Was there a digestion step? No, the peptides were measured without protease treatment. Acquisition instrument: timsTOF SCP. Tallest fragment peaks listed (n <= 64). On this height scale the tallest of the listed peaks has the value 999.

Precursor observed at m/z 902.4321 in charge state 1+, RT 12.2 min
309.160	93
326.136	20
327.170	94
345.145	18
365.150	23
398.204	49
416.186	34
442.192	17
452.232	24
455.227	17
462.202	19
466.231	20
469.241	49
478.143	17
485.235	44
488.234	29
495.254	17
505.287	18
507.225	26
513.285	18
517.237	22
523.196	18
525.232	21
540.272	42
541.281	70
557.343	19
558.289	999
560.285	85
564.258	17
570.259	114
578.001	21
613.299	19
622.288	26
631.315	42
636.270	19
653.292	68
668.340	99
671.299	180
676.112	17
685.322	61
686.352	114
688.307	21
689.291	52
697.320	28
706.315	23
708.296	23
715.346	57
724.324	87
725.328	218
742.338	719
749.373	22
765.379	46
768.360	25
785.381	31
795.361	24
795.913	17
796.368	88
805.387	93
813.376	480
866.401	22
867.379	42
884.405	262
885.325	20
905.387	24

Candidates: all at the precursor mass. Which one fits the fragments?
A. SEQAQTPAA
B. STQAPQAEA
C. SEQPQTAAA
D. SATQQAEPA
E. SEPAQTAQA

The answer is C, SEQPQTAAA.

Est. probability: 99%
Ion assignments: [(309.160, "int. PQT-H2O"), (327.170, "int. PQT"), (345.145, "b3"), (398.204, "int. PQTA"), (442.192, "b4"), (455.227, "int. QPQT"), (469.241, "int. PQTAA"), (540.272, "y6-H2O"), (558.289, "y6"), (570.259, "b5"), (653.292, "b6-H2O"), (668.340, "y7-H2O"), (671.299, "b6"), (686.352, "y7"), (724.324, "b7-H2O"), (725.328, "b7-NH3"), (742.338, "b7"), (785.381, "a8"), (795.361, "b8-H2O"), (796.368, "b8-NH3"), (813.376, "b8"), (884.405, "parent-H2O")]